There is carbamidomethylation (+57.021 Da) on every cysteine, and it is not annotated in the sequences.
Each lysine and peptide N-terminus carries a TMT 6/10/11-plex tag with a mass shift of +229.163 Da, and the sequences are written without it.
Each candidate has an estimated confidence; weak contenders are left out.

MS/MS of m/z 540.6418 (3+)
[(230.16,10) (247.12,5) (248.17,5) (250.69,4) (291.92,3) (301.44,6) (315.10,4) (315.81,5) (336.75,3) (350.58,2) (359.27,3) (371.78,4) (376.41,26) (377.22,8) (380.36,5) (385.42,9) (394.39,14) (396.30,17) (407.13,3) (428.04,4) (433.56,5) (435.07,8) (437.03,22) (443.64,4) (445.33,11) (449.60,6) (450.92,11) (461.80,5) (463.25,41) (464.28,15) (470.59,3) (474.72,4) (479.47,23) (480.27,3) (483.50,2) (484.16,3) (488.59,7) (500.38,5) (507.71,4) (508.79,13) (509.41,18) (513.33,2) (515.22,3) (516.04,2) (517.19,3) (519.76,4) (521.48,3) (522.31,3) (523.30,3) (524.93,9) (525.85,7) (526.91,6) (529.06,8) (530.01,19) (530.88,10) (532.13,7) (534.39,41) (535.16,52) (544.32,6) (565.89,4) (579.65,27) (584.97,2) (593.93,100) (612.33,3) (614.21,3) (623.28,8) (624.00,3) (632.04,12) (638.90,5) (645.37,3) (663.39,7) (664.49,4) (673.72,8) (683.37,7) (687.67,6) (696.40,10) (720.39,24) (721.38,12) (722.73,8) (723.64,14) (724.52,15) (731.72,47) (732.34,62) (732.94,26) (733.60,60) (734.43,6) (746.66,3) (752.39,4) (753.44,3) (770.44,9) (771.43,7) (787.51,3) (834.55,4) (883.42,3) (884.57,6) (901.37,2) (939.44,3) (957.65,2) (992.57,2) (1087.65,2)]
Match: NREASLGEASK (secure)
Calculated monoisotopic mass: 1618.9044 Da; Error: -0.5 ppm; Intensity explained: 26%; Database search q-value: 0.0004; Stretches of unproven order: N1-R2, E3-S5
Explained peaks:
  376.41 y_1
  377.22 y_1 isotope
  385.42 b_5-H2O 2+
  394.39 b_5 2+
  445.33 y_2-H2O
  450.92 b_6 2+
  463.25 y_2
  464.28 y_2 isotope
  479.47 b_7 2+
  500.38 b_2
  534.39 y_3
  579.65 b_9 2+
  663.39 y_4
  664.49 y_4 isotope
  720.39 y_5
  721.38 y_5 isotope
  787.51 b_5
  957.65 b_7

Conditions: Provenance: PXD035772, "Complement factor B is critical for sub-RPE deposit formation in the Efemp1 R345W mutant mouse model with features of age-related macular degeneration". The sample comes from Mus musculus. Enzymatic digestion was performed using trypsin. Precursors were fragmented using CID; instrument: Orbitrap Fusion Lumos. Expect fragment mass errors of up to 0.5 m/z.